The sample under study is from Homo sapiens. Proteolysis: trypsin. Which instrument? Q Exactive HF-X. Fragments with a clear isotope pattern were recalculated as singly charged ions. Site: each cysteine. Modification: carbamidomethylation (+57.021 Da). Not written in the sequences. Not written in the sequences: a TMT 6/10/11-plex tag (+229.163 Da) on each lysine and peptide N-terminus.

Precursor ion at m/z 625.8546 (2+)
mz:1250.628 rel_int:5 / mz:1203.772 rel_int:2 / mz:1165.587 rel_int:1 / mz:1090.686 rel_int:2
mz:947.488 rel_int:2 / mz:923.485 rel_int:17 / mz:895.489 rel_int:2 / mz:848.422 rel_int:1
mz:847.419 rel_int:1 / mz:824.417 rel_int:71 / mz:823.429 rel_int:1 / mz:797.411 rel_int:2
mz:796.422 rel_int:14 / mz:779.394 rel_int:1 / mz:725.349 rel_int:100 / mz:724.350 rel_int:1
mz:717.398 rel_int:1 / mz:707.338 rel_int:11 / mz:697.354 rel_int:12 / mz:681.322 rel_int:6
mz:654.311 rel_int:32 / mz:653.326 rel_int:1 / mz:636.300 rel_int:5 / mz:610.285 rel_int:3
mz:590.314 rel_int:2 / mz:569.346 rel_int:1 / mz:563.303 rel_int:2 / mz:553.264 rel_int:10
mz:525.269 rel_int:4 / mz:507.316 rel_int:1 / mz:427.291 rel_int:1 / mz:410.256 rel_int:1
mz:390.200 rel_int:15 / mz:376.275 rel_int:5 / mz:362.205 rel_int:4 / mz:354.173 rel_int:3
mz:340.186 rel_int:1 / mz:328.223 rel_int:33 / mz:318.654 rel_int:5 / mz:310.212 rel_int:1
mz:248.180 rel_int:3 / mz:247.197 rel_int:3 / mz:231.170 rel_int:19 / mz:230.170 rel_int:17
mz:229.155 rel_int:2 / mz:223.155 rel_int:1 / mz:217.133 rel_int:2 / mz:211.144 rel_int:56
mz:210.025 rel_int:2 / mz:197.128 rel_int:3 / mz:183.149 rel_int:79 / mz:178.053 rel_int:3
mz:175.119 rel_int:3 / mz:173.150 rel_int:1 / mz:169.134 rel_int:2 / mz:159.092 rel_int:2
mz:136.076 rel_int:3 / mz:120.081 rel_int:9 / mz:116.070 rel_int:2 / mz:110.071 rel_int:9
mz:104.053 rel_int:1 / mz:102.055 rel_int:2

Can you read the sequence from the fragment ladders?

Precursor m/z 625.8546 at 2+ works out to 1249.695 Da neutral mass.

Here is the y series, read from the C-terminus and starting from water plus a proton (19.018):
y2 231.170: +212.152 = a gap that fits L/I + V (order open)
y3 328.223: +97.053 = P
y4 427.291: +99.068 = V
Step from the final y ion to the whole peptide (MH+): 823.41 = residues left unassigned

The b series goes from the N-terminus, and its starting value is a proton (1.007):
b1 390.200: +389.193 = C(+57.02) with the terminal +229.16
b2 553.264: +163.064 = Y
b3 654.311: +101.047 = T
b4 725.349: +71.038 = A
b5 824.417: +99.068 = V
b6 923.485: +99.068 = V
Taking water and the last b ion from MH+ leaves 309.21 = residues left unassigned

Together the steps give CYTAVVP(212.152 Da), with each open stretch written as its mass.

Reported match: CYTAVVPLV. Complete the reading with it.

LV accounts for the 212.152 gap (calc. 212.152).
Its calculated mass is 1249.694 Da, and the precursor gives 1249.695.

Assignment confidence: almost certain
Annotated peaks: {"imm. Y": 136.076, "internal VP-CO": 169.134, "internal PL-CO": 183.149, "internal VP": 197.128, "internal PL": 211.144, "cleaved tag": 230.170, "y2": 231.170, "y3-H2O": 310.212, "y3": 328.223, "a1": 362.205, "b1": 390.200, "y4": 427.291, "a2": 525.269, "b2": 553.264, "b3-H2O": 636.300, "b3": 654.311, "a4": 697.354, "b4-H2O": 707.338, "b4": 725.349, "a5": 796.422, "b5": 824.417, "a6": 895.489, "b6": 923.485}